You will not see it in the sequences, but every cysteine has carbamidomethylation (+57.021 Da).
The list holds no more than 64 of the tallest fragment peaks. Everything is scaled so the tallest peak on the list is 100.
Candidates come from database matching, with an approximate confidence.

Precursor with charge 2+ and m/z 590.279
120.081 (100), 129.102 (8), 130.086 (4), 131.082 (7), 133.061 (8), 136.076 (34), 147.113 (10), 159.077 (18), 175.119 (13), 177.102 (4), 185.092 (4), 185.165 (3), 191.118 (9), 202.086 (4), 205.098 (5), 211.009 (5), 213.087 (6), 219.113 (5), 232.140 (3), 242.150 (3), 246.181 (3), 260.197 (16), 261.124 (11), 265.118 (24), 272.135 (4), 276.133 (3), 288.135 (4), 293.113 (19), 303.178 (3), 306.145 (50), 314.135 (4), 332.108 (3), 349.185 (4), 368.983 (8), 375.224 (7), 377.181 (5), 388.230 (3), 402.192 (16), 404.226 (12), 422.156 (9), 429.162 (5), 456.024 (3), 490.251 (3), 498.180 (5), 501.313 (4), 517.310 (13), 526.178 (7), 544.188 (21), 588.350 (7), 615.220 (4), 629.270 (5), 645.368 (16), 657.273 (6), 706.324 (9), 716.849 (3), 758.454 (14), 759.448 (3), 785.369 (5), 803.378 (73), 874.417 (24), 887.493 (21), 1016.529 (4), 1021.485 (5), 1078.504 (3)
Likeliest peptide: TGFAPDTDDLK [firm, 99%]
Mods: none | Calculated mass: 1178.5455 Da | Bonds covered: 9 of 10 | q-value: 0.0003 | Neutral mass: 1178.543 Da
Fragment annotation: immonium F at 120.08, y1-H2O at 129.10, y1-NH3 at 130.09, a2 at 131.08, y1 at 147.11, b2 at 159.08, internal-GF-CO at 177.10, internal-PD-CO at 185.09, internal-FA-CO at 191.12, internal-GF at 205.10, internal-PD at 213.09, internal-FA at 219.11, y2 at 260.20, internal-GFA at 276.13, b3-H2O at 288.14, b3 at 306.15, internal-PDT at 314.14, internal-DTD at 332.11, a4 at 349.19, y3 at 375.22, b4 at 377.18, y7 2+ at 402.19, internal-PDTD at 429.16, y4 at 490.25, internal-PDTDD at 544.19, internal-PDTDDL at 657.27, y6 at 706.32, y7-H2O at 785.37, y7 at 803.38, y8 at 874.42, y9 at 1021.49, y10 at 1078.50

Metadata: The sample originates from Homo sapiens. The sample: material: serum; clinical group: HLA-conferred type 1 diabetes risk; time: time of delivery. enzyme=trypsin. The instrument in this experiment was Q Exactive HF; ions were fragmented by HCD.